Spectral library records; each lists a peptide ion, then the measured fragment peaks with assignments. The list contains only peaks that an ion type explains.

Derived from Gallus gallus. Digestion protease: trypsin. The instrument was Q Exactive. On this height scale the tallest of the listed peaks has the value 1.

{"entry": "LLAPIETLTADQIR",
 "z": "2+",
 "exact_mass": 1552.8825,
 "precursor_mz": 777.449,
 "peaks": [[169.097, 0.21, "AP internal"], [197.128, 0.07, "TL-H2O internal"], [211.146, 0.38, "PI internal"], [215.140, 0.16, "TL internal"], [227.175, 0.73, "b2"], [282.179, 0.08, "LAP internal"], [340.187, 0.30, "PIE internal"], [411.226, 0.08, "APIE internal"], [416.262, 0.24, "y3"], [441.235, 0.12, "PIET internal"], [531.286, 0.11, "y4"], [602.323, 0.23, "y5"], [619.842, 0.12, "y11-H2O++"], [628.847, 0.35, "y11++"], [655.363, 0.06, "y12-H2O++"], [664.366, 0.15, "y12++"], [703.373, 0.62, "y6"], [816.458, 0.36, "y7"], [917.506, 0.70, "y8"], [1028.540, 0.15, "y9-H2O"], [1046.549, 1.00, "y9"], [1159.633, 0.29, "y10"], [1256.686, 0.79, "y11"], [1327.725, 0.24, "y12"]]}
Est. probability: 99%